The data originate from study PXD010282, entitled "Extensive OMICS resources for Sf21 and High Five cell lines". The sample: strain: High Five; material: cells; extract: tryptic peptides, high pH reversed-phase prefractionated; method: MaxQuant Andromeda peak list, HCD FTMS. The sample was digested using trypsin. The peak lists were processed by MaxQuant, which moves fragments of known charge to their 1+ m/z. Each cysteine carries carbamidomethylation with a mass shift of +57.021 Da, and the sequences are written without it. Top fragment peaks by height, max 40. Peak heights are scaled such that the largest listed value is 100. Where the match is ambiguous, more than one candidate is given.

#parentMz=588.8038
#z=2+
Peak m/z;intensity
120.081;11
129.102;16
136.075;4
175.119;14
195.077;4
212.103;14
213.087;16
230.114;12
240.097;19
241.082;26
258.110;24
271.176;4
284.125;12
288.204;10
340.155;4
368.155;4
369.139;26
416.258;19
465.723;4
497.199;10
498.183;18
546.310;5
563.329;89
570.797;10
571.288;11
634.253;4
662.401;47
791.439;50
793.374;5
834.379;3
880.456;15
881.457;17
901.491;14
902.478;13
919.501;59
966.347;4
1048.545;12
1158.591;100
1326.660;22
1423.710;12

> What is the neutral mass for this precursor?
That works out to 1175.593 Da: (m/z − 1.00728) × 2.

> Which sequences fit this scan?
QEQEVFQLR
Conf.: firm, 99%

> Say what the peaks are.
120.081	F immonium
175.119	y1
230.114	a2
240.097	b2-18
241.082	b2-17
258.110	b2
271.176	y2-17
288.204	y2
368.155	b3-18
369.139	b3-17
416.258	y3
497.199	b4-18
498.183	b4-17
546.310	y4-17
563.329	y4
662.401	y5
791.439	y6
901.491	y7-18
902.478	y7-17
919.501	y7
1048.545	y8

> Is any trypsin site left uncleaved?
None were missed.